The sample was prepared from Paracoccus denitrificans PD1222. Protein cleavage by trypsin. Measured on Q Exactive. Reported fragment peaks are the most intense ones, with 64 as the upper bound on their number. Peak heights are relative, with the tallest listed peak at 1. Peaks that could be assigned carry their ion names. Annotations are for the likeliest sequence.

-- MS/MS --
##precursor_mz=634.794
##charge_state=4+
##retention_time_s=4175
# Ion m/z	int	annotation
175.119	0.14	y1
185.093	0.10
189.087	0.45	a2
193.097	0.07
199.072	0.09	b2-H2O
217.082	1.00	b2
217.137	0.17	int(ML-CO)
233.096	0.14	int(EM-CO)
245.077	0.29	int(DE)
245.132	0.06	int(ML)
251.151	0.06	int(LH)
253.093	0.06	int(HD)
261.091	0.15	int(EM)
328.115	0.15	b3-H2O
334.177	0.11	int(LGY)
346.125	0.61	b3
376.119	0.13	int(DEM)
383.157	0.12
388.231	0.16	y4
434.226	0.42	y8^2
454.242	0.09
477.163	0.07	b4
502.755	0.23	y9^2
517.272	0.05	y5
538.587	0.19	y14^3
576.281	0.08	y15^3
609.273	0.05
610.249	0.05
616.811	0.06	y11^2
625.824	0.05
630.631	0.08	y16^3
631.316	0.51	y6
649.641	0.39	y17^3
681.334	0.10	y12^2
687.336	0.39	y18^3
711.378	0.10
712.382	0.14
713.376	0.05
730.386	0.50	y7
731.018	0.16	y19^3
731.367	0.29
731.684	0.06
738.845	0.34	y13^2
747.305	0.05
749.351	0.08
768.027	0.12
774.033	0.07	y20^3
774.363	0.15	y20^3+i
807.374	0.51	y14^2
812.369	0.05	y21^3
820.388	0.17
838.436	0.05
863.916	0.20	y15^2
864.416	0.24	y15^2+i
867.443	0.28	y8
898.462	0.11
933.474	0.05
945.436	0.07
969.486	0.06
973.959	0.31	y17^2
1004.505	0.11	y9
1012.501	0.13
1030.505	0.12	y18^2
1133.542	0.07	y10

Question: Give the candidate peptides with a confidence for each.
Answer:
#1 TDEMLGYLHDEVEHHVNEGGVR - 0.99
Apparently also in the isolation window: EKGALGPGQMIAVDMAEGK (3+, m/z 634.65): 749.351 = y7, 820.388 = y8, 933.474 = y9, 969.486 = b10